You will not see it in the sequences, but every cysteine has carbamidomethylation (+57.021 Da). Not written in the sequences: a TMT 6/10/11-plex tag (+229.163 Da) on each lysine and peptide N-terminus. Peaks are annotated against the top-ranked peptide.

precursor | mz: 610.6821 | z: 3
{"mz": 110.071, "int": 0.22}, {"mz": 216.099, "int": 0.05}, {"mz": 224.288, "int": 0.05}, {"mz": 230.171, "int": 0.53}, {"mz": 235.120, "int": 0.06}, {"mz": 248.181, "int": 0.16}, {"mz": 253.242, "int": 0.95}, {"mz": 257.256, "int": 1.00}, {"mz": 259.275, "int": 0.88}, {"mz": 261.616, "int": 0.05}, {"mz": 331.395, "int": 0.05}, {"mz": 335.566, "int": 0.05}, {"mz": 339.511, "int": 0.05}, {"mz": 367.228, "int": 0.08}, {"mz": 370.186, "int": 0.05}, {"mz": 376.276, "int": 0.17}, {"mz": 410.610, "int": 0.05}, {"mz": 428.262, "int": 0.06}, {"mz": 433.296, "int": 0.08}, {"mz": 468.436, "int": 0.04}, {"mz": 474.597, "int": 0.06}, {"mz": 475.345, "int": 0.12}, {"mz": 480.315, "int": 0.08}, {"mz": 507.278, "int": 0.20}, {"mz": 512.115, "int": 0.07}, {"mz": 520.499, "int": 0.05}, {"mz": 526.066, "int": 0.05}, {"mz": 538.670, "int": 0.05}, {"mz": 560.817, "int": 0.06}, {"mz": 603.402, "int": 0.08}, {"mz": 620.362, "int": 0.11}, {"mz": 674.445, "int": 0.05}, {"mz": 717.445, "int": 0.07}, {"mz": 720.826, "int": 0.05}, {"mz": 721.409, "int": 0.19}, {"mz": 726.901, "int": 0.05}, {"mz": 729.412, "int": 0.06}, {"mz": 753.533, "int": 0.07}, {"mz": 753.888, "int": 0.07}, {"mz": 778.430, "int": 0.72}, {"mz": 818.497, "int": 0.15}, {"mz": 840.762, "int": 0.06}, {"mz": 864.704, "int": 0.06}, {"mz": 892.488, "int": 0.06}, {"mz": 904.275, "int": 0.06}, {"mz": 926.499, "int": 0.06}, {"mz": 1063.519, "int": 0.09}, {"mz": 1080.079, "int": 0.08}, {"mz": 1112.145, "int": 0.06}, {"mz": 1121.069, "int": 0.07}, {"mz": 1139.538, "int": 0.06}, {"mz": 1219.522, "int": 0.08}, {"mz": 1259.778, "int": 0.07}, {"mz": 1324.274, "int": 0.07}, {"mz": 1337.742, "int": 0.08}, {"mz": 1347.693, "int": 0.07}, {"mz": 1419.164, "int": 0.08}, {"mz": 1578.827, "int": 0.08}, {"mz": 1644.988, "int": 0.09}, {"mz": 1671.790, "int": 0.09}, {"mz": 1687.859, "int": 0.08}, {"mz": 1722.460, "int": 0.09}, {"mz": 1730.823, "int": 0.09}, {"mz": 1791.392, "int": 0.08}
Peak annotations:
  376.276 y1
  475.345 y2
  603.402 y3
  717.445 y4
  818.497 y5
  507.278 b2
  620.362 b3
  721.409 b4
  778.430 b5
  110.071 Imm-H
  230.171 cleaved tag
Best hit: NYLTGPHTNQVK - confident, 99%
Modifications: only the fixed ones; Molecular formula: C76[13C]8H134N20[15N]2O23; Explained intensity: 29%; Cleavages seen: 9 of 11; Source protein: Myosin XV (MGAL_10B027698, A0A8B6FW72); Location: 1247-1258; Taxon: Mytilus galloprovincialis; Precursor neutral mass: 1829.024 Da; Stretches of unproven order: N1-Y2, P6-H7

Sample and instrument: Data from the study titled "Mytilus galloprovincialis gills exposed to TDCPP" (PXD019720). Organism of origin: Mytilus galloprovincialis. Conditions of this sample: run type: fraction series; material: gills; mixed conditions: control, solvent control (acetone) and TDCPP 10 µg/L at 7 and 28 days; extract: high pH reversed-phase peptide fraction; fraction: fraction 6. Protein cleavage by trypsin. Spectra from LTQ Orbitrap Elite.